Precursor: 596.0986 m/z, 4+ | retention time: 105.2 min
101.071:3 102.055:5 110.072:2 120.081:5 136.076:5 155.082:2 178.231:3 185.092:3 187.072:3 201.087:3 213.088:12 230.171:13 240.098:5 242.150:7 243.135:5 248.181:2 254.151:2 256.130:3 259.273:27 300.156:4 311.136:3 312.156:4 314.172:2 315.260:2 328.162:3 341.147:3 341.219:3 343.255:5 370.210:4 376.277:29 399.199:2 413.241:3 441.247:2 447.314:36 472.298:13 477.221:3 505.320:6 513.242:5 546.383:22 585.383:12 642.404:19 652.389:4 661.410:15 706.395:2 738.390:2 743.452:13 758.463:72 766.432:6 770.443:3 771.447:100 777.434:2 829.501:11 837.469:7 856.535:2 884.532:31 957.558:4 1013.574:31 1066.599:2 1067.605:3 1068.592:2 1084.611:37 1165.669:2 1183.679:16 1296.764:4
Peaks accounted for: 376.277 [y1]; 447.314 [y2]; 546.383 [y3]; 661.410 [y4]; 758.463 [y5]; 829.501 [y6]; 957.558 [y7]; 343.255 [b1]; 472.298 [b2]; 585.383 [b3]; 642.404 [b4]; 771.447 [b5]; 884.532 [b6]; 1013.574 [b7]; 1084.611 [b8]; 1183.679 [b9]; 1296.764 [b10]; 1067.605 [y8-H2O]; 1068.592 [y8-NH3]; 1066.599 [b8-H2O]; 1165.669 [b9-H2O]; 315.260 [a1]; 743.452 [a5]; 856.535 [a6]; 185.092 [internal PD-CO]; 187.072 [internal GE]; 201.087 [internal EA]; 213.088 [internal PD]; 242.150 [internal IQ]; 243.135 [internal EL]; 300.156 [internal ELG]; 312.156 [internal PDV]; 314.172 [internal IEA]; 328.162 [internal QQA]; 341.219 [internal VIQ]; 370.210 [internal IQQ]; 413.241 [internal LGEI]; 441.247 [internal IQQA]; 101.071 [immonium Q]; 102.055 [immonium E]; 230.171 [whole tag]
Match: (tmt)-IELGEIEAVIQQAPDVAK(tmt)
Confidence: near certain, 99%
Other possibilities: none close
Modified residues: a TMT 6/10/11-plex tag on the N-terminus and a TMT 6/10/11-plex tag on K18 | Calculated mass: 2380.3619 Da | Error: +1.4 ppm | Matched intensity: 84% | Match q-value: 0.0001 | From protein: Surfactin synthase subunit 1 (srfAA, P27206) | Residues: 871-888 | Taxon: Bacillus subtilis | Residues the ladder does not order: none

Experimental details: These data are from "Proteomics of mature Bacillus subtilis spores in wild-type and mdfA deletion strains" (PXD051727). Derived from Bacillus subtilis PY79. Recorded for this sample: strain: PY79; material: mature spores; extract: high pH reversed-phase peptide fraction; fraction: 4. Digested with trypsin. Run on Orbitrap Fusion.